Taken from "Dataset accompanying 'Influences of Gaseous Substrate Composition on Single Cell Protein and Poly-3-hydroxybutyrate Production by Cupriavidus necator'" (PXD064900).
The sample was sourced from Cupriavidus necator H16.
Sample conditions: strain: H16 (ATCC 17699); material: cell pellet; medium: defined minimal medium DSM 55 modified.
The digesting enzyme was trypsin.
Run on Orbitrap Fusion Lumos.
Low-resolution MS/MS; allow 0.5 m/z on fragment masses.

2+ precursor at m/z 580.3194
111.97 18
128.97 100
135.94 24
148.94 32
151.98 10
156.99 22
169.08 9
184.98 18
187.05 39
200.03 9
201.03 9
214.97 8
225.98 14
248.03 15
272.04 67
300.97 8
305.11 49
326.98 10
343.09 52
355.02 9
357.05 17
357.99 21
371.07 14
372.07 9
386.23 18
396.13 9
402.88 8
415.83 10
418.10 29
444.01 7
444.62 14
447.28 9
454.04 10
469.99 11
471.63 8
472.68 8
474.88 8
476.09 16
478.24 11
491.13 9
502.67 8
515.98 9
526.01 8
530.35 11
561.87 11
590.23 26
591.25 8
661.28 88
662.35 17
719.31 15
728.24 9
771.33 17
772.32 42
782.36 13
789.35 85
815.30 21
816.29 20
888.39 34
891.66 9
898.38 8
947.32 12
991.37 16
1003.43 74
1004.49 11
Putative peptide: GVDVQATAIGTK - firm
Mods: none; Chemical formula: C49H86N14O18; Monoisotopic mass: 1158.6245 Da; Error: -0.2 ppm; Taxon: Cupriavidus necator; Neutral mass: 1158.624 Da; Order not shown by the fragments: G1-V2, T7-A8, T11-K12
Ion assignments:
128.97 → a2
156.99 → b2
248.03 → y2
272.04 → b3
305.11 → y3
343.09 → a4
371.07 → b4
418.10 → y4
444.62 → y9(2+)
502.67 → y10(2+)
590.23 → y6
591.25 → y6 isotope
661.28 → y7
662.35 → y7 isotope
771.33 → y8-H2O
772.32 → y8-NH3
789.35 → y8
888.39 → y9
1003.43 → y10
1004.49 → y10 isotope